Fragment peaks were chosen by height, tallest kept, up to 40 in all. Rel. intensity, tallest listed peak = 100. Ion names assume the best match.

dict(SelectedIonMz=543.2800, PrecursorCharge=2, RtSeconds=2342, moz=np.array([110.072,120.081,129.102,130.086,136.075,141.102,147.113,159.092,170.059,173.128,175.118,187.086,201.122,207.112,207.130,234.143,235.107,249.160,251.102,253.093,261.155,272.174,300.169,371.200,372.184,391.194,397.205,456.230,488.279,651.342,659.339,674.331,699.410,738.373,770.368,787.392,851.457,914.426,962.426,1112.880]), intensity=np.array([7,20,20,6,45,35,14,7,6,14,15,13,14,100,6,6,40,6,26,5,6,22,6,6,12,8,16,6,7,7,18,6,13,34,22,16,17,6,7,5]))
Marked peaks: 147.11 (y1 +K), 261.16 (y2 +N), 488.28 (y4 +VQ), 651.34 (y5 +Y), 738.37 (y6 +S), 851.46 (y7 +I), 235.11 (b2 +SF), 129.10 (y1-H2O), 130.09 (y1-NH3), 371.20 (y3-H2O), 372.18 (y3-NH3), 207.11 (a2), 173.13 (int. IS-CO), 201.12 (int. IS), 251.10 (int. SY), 391.19 (int. YVQ), 120.08 (immonium F), 136.08 (immonium Y)
Peptide matches:
1. SFISYVQNK [strong, 90%]
PTMs: none | Theoretical neutral mass: 1084.5553 Da | Share of listed intensity explained: 61% | Backbone bonds with an ion: 6 of 8 | Observed mass: 1084.545 Da | Residues whose order the peaks leave open: S1-F2, V6-Q7

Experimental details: The sample was sourced from Homo sapiens. Fragment ions were generated by HCD.